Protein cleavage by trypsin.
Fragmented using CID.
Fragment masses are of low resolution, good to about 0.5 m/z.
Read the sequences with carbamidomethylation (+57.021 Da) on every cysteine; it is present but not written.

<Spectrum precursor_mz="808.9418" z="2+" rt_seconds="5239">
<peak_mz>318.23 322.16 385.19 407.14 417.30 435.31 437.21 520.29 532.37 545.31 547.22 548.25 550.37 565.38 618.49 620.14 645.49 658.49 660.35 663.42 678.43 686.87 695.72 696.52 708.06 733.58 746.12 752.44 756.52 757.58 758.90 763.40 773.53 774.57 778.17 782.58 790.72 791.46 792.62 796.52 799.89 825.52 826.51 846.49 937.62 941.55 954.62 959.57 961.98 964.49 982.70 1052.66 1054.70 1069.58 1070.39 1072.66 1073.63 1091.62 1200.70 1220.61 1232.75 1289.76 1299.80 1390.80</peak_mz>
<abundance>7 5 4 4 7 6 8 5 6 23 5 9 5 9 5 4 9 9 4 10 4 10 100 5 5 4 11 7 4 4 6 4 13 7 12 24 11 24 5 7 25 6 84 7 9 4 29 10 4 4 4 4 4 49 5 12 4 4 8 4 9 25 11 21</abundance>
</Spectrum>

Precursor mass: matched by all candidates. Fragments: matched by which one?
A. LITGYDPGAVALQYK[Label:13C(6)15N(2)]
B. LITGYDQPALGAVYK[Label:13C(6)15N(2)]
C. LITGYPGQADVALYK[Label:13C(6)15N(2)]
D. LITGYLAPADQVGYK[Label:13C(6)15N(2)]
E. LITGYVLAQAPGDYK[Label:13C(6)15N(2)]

B = LITGYDQPALGAVYK[Label:13C(6)15N(2)]. How many b and y ions match? 13 for A, 21 for B, 11 for C, 11 for D and 13 for E.

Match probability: 99%
Marked peaks:
y13(2+)	695.72
y8	826.51
y10	1069.58
y9	954.62
y12	1289.76
precursor-H2O(2+)	799.89
b7	791.46
y5	545.31
y13	1390.80
b7-H2O	773.53
b10	1072.66
b13	1299.80
b6	663.42
b9	959.57
b6-H2O or y12(2+)	645.49
b5	548.25
y6	658.49
y9-NH3	937.62
y11	1232.75
b12	1200.70
y14(2+)	752.44
y2	318.23
y3	417.30
b7 isotope	792.62
y10 isotope	1070.39
b4	385.19
b10 isotope	1073.63
b9-H2O	941.55
b10-H2O	1054.70
y10-NH3	1052.66